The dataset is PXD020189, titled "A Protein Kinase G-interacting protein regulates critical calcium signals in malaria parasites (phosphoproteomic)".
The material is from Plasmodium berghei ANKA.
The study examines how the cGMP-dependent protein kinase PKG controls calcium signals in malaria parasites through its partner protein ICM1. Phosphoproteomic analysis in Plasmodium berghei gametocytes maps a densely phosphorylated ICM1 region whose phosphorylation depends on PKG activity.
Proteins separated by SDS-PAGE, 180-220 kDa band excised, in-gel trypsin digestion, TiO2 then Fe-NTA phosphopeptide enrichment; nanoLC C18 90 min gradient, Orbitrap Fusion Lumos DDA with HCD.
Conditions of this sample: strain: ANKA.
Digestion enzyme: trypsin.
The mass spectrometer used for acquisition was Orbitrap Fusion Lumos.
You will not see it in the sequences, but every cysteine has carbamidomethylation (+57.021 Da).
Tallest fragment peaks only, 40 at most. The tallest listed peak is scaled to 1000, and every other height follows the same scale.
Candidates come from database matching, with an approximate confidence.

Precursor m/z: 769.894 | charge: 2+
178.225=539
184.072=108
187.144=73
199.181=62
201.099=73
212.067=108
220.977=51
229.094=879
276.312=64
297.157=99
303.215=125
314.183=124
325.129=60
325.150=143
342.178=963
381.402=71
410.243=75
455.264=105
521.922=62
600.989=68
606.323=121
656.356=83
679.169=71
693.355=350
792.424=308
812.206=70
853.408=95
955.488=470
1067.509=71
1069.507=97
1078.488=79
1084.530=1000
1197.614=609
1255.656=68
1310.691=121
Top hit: NNLIEYVSSTDRK
Match confidence: almost certain, 99%
Formula: C65H107N19O24 | Calculated mass: 1537.7736 Da | Explained intensity: 75% | Source protein: Erythrocyte membrane-associated antigen, putative (PBANKA_0801200, A0A509AI48) | Species: Plasmodium berghei
Interpreted peaks: 201.099 a(2); 212.067 b(2)-NH3; 229.094 b(2); 303.215 y(2); 314.183 a(3); 325.150 b(3)-NH3; 342.178 b(3); 455.264 b(4); 606.323 y(5); 693.355 y(6); 792.424 y(7); 955.488 y(8); 1067.509 y(9)-NH3; 1084.530 y(9); 1197.614 y(10); 1310.691 y(11)